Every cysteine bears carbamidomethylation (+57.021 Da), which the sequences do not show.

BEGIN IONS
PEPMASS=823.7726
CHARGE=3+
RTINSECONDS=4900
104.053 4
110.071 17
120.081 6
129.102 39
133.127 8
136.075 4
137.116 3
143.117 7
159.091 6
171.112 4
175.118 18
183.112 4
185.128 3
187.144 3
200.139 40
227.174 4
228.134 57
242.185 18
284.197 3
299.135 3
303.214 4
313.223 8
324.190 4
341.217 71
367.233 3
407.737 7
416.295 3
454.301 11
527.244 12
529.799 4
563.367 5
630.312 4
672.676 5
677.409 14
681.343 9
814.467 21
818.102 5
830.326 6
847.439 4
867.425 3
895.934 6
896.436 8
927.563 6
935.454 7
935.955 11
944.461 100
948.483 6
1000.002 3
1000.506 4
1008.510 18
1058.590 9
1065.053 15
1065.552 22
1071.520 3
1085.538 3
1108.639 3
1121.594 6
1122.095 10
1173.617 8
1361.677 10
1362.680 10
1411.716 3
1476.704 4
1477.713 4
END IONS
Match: NLILKPGGSLDGMDMLHNFLKR (almost certain, 99%)
Mods: none
Chemical formula: C109H181N31O30S2
Share of listed intensity explained: 83%
Bonds covered: 16 of 21
Source protein: Neurolysin, mitochondrial (NLN, Q9BYT8)
Measured neutral mass: 2468.296 Da
Residues whose order the peaks leave open: N1-L2, G8-L10, G12-M13, M15-L16
Interpreted peaks: y17²⁺ (944.46), b3 (341.22), b2 (228.13), a2 (200.14), y19²⁺ 13C (1065.55), y6 (814.47), y1 (175.12), y18²⁺ (1008.51), internal LK (242.19), imm(H) (110.07), y19²⁺ (1065.05), y5 (677.41), internal PGGSLD (527.24), b4 (454.30), y17-NH3²⁺ (935.96), y11 13C (1362.68), y11 (1361.68), y20²⁺ 13C (1122.10), y8 (1058.59), y11²⁺ (681.34), a3 (313.22), y9 (1173.62), y16²⁺ 13C (896.44), y6²⁺ (407.74), y17-H2O²⁺ (935.45), imm(F) (120.08), y20²⁺ (1121.59), y16²⁺ (895.93), y4 (563.37), precursor-NH3³⁺ (818.10), imm(M) (104.05), y8²⁺ (529.80), y18-NH3²⁺ 13C (1000.51), y2 (303.21), y12 13C (1477.71), y12 (1476.70), b3-NH3 (324.19), internal LI (227.17), y15²⁺ (867.43), y3 (416.30), b11 (1108.64), internal PGGS (299.14), y18-NH3²⁺ (1000.00), b14 (1411.72)

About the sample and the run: The analysed material came from Homo sapiens. Sample conditions: extract: whole proteome; method: triplex SILAC (light/medium/heavy), basic reversed-phase fractionation, Q Exactive; silac mix: light lenalidomide 1 uM, medium lenalidomide 10 uM, heavy DMSO; fraction: 10. The protease used was trypsin. The peptide ions were fragmented by HCD.